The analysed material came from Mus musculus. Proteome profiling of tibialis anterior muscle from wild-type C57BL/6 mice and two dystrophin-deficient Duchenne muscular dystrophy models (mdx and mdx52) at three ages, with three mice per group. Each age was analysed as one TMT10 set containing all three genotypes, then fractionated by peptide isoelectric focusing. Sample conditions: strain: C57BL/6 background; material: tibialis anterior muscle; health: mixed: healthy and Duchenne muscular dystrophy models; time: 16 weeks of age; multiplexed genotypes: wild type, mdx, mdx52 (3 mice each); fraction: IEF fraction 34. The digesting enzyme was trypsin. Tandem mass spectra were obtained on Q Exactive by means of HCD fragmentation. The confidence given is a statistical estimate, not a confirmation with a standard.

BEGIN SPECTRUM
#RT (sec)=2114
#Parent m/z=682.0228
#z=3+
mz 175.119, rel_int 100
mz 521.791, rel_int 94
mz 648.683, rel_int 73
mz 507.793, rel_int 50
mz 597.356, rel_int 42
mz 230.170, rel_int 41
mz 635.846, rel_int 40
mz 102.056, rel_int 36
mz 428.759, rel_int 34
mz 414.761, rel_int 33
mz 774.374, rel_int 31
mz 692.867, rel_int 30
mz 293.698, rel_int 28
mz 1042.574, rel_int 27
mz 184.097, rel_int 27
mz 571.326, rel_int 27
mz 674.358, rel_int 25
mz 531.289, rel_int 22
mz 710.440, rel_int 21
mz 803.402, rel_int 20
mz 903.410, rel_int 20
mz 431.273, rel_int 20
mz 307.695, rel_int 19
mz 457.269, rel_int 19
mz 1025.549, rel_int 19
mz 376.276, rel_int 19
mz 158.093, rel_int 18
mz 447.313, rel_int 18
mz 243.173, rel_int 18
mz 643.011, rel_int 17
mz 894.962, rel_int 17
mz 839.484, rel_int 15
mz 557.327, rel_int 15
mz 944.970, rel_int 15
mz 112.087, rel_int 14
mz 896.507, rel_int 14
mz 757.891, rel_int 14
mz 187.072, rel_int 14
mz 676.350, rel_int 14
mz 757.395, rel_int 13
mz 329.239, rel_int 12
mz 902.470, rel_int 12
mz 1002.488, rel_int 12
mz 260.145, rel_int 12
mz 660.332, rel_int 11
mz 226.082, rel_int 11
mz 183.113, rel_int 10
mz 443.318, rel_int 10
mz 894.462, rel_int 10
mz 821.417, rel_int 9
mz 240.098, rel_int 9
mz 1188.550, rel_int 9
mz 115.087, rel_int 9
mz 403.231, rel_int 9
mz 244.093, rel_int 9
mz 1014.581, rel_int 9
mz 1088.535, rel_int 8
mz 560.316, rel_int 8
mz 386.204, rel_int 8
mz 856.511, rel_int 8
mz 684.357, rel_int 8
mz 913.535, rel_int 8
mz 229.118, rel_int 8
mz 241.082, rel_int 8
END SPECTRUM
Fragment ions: imm(E) = 102.056; imm(R-NH3) = 112.087; y1-NH3 = 158.093; y1 = 175.119; int. EG = 187.072; int. EN-H2O = 226.082; int. EV = 229.118; cleaved tag = 230.170; b2++ = 243.173; int. EN = 244.093; b3++ = 307.695; b1 = 329.239; y2-NH3 = 386.204; y2 = 403.231; b5++ = 428.759; b6++ = 457.269; b7++ = 521.791; y3 = 531.289; b8++ = 571.326; b3-NH3 = 597.356; b9++ = 635.846; y4 = 660.332; p-NH3+++ = 676.350; b10-NH3++ = 684.357; b10++ = 692.867; b4-NH3 = 710.440; b11++ = 757.395; b11++ isotope = 757.891; y5 = 774.374; b12++ = 821.417; b5-NH3 = 839.484; b5 = 856.511; b6-NH3 = 896.507; y6 = 903.410; b6 = 913.535; y7 = 1002.488; a7 = 1014.581; b7-NH3 = 1025.549; b7 = 1042.574; y9 = 1188.550
First choice: [TMT6plex]-VRELEGEVENEQK[Succinyl]R, high, 90%
Error: +1.5 ppm | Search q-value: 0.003 | Observed mass: 2043.047 Da | Stretches of unproven order: L4-E5